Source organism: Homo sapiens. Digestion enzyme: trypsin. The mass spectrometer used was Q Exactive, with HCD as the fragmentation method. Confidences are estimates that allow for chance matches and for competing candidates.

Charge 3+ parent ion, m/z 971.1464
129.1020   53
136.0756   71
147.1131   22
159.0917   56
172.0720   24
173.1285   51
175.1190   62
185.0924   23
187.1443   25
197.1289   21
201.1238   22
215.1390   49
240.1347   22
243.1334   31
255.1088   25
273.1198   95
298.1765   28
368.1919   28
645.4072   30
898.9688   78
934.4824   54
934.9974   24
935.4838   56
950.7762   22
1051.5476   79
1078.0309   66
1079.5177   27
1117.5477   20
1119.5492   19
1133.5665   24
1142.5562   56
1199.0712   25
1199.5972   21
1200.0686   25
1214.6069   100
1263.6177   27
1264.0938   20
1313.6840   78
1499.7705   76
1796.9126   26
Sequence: GNTIEIQ(deam)GDDAPSLWVYGFSDRVGSVK (secure, 98%)
Organism: Homo sapiens; Residues whose order the peaks leave open: G1-N2, G8-D10, P12-L14, G18-D21, R22-V26
Assignments:
| m/z | ion |
|---|---|
| 1214.61 | y11 |
| 273.12 | b3 |
| 1051.55 | y10 |
| 1313.68 | y12 |
| 898.97 | y16^2 |
| 1499.77 | y13 |
| 136.08 | immonium Y |
| 1078.03 | y20^2 |
| 1142.56 | y21^2 |
| 159.09 | immonium W |
| 934.48 | y17^2 |
| 129.10 | y1-H2O |
| 173.13 | SL-CO internal |
| 215.14 | TI internal |
| 243.13 | IE internal |
| 645.41 | y6 |
| 368.19 | b4-H2O |
| 298.18 | PSL internal |
| 1263.62 | y23^2 |
| 1796.91 | y16 |
| 255.11 | b3-H2O |
| 1199.07 | y22^2 |
| 187.14 | TI-CO internal |
| 172.07 | b2 |
| 185.09 | PS internal |
| 147.11 | y1 |
| 201.12 | SL internal |
| 197.13 | TI-H2O internal |